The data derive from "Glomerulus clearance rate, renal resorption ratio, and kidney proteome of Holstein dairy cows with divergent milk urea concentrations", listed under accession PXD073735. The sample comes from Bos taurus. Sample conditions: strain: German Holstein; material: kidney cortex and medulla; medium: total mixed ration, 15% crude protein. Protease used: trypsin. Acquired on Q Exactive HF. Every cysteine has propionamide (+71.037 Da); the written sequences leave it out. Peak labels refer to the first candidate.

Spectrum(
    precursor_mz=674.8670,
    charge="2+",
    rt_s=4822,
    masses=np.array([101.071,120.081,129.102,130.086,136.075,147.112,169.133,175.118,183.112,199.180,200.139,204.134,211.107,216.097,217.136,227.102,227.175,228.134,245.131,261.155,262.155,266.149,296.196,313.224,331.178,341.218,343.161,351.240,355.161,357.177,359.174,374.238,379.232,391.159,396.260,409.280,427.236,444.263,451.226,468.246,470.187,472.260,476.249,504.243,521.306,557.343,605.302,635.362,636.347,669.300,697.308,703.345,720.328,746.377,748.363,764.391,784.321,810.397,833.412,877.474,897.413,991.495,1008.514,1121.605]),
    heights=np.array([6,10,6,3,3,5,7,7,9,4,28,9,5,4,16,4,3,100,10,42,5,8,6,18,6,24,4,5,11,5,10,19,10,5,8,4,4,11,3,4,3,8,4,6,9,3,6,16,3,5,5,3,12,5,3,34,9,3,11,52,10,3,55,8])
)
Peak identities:
147.112  y(1) +K
204.134  y(2) +G
261.155  y(3) +G
374.238  y(4) +I
521.306  y(5) +F
764.391  y(7) +EN
877.474  y(8) +L
1008.514  y(9) +M
1121.605  y(10) +L
228.134  b(3) +GGL
341.218  b(4) +L
472.260  b(5) +M
129.102  y(1)-H2O
130.086  y(1)-NH3
746.377  y(7)-H2O
991.495  y(9)-NH3
200.139  a(3)
313.224  a(4)
444.263  a(5)
199.180  internal-LL-CO
217.136  internal-LM-CO
227.175  internal-LL
245.131  internal-LM
357.177  internal-LEN
391.159  internal-ENF
504.243  internal-LENF
120.081  imm. F
Suggested sequence: GGLLMLENFIGGK (99%)
Elemental formula: C61H101N15O17S
Calculated mass: 1347.7221 Da
Precursor error: -1.9 ppm
Matched intensity: 68%
Bonds covered: 9 of 12
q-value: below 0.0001
Protein: 2-aminomuconic semialdehyde dehydrogenase (ALDH8A1, Q0P5F9)
Location: 5-17
Order not fixed by the main ion series: G1-L3, E7-N8
Apparently also in the isolation window: NLDPEQLSQVLDAM[Oxidation]FER, 3+, precursor 674.32. Ions: y(1) 175.118, b(3) 343.161, y(3) 451.226, y(5) 669.300, b(6) 697.308, b(7) 810.397, y(7) 897.413